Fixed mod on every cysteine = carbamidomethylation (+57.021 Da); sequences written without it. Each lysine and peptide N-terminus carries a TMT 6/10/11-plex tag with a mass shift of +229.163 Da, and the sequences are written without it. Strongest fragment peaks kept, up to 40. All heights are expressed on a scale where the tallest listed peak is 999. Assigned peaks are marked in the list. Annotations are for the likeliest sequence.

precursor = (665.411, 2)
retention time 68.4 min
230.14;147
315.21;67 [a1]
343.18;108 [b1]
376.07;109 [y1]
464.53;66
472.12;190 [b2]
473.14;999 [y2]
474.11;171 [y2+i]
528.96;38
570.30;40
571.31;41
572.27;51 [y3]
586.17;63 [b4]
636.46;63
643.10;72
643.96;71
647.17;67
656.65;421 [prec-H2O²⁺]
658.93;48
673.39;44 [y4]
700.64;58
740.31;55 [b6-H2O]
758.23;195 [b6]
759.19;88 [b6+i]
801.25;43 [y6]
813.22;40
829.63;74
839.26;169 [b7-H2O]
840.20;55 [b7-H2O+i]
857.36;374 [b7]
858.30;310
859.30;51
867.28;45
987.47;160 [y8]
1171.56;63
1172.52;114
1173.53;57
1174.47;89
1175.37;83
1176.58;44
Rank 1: LEGGATVPK
P(correct): 0.99
PTMs: only the fixed ones | Formula: C54[13C]8H106N12[15N]2O17 | Bond coverage: 8 of 8 | Precursor neutral mass: 1328.807 Da

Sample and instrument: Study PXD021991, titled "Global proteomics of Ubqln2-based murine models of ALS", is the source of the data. Organisms in this study: Homo sapiens and Mus musculus. Experimental condition: material: hippocampus; tmt channels: Ubqln2 knockout and wild type littermates mixed; method: TMT10-plex SPS-MS3, Orbitrap Fusion; fraction: 7. Digestion of the proteins employed trypsin. Peptides were fragmented with CID. Fragment m/z values are accurate only to about 0.5.